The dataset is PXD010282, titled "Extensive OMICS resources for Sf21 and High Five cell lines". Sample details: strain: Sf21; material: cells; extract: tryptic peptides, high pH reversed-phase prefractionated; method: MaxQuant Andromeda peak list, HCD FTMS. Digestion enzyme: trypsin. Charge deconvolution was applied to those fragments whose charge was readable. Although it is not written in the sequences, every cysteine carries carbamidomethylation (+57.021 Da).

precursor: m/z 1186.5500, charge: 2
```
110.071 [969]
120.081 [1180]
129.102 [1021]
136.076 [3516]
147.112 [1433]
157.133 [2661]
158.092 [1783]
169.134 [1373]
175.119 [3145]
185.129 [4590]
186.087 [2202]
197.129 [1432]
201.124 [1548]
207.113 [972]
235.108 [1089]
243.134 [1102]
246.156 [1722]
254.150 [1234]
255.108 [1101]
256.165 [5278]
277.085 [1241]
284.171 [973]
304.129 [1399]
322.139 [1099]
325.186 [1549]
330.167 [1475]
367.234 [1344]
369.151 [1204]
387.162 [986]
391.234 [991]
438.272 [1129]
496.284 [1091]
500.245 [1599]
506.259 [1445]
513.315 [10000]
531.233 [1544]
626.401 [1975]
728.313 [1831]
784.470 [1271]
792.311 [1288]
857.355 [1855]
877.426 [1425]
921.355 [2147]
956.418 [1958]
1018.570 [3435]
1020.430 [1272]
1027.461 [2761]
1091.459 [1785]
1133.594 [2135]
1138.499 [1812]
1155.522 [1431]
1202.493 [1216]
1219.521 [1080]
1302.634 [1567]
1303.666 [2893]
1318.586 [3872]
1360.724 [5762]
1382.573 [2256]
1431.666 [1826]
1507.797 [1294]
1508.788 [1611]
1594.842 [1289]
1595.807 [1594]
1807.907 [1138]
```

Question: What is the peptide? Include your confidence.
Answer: AIAYSLEELYQAVENM[+15.9949]CSHK (very high, 99%)

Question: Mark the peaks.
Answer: 110.071 -> imm. H, 129.102 -> y_1-H2O+, 136.076 -> imm. Y, 147.112 -> y_1+, 157.133 -> a_2+, 185.129 -> b_2+, 256.165 -> b_3+, 284.171 -> y_2+, 304.129 -> AYS-H2O internal, 322.139 -> AYS internal, 330.167 -> SLE internal, 506.259 -> b_5+, 531.233 -> y_4+, 728.313 -> y_6-CH4SO+, 792.311 -> y_6+, 857.355 -> y_7-CH4SO+, 877.426 -> b_8+, 921.355 -> y_7+, 956.418 -> y_8-CH4SO+, 1020.430 -> y_8+, 1027.461 -> y_9-CH4SO+, 1091.459 -> y_9+, 1155.522 -> y_10-CH4SO+, 1202.493 -> y_10-NH3+, 1219.521 -> y_10+, 1318.586 -> y_11-CH4SO+, 1382.573 -> y_11+, 1431.666 -> y_12-CH4SO+

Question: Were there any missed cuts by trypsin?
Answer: The peptide contains none.

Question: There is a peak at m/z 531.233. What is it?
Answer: That peak, m/z 531.233, is y_4+: the last 4 residues (CSHK), charge 1+.

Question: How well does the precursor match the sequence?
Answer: theoretical_mz=1186.5485; error=+1.3 ppm.

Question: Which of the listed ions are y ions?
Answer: y1, y2, y4, y6, y7, y8, y9, y10 and y11.